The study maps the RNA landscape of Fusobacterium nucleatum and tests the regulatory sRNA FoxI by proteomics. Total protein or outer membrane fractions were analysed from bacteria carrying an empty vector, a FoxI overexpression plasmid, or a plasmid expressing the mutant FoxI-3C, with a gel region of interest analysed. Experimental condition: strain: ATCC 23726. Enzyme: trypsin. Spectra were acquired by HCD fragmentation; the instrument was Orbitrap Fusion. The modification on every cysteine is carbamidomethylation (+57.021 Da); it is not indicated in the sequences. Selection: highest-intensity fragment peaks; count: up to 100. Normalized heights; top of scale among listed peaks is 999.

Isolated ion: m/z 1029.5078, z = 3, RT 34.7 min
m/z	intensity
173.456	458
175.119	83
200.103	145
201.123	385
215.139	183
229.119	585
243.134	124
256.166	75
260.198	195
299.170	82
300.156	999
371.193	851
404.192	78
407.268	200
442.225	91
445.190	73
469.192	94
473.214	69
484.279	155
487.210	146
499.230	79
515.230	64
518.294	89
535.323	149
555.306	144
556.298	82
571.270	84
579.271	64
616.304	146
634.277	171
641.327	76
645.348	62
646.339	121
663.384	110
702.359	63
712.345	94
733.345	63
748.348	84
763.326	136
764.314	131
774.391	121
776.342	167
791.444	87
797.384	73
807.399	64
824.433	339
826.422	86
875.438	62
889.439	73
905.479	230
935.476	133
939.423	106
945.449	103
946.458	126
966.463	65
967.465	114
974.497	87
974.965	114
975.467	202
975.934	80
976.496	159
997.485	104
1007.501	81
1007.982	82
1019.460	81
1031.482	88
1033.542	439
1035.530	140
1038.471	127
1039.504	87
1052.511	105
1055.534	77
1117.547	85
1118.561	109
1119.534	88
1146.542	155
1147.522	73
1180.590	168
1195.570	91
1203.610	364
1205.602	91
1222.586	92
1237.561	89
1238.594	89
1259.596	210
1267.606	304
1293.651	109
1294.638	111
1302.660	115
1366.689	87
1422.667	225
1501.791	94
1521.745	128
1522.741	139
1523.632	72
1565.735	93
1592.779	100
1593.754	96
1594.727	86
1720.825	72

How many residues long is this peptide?
Its length is 28 residues.

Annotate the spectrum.
mz,ion
260.198,y2
407.268,y3
535.323,y4
663.384,y5
791.444,y6
905.479,y7
1033.542,y9
1180.590,y10
1267.606,y11
1366.689,y12
229.119,b2
300.156,b3
371.193,b4
484.279,b5
555.306,b6
702.359,b7
1146.542,b11
1259.596,b12
1422.667,b13
1521.745,b14
1592.779,b15
1720.825,b16
518.294,y4-NH3
1203.610,y11-CH4SO
774.391,y14-H2O^2
945.449,b18-NH3^2
201.123,a2
200.103,AQ internal
256.166,LAA internal
299.170,VAQ internal
404.192,QQF internal
499.230,NQQQ internal
1522.741,b14 13C

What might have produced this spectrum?
DLAAIAM(ox)SYGHIYVAQVSM(ox)GANQQQFIK (0.99)

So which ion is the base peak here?
m/z 300.156 is due to b3, that is, the first 3 residues (DLA), charge 1+.

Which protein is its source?
Pyruvate synthase (HMPREF3221_01641, A0A133NR24), residues 570 to 597 (not unique: other genes encoding it, 1).

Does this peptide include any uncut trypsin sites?
Count: 0.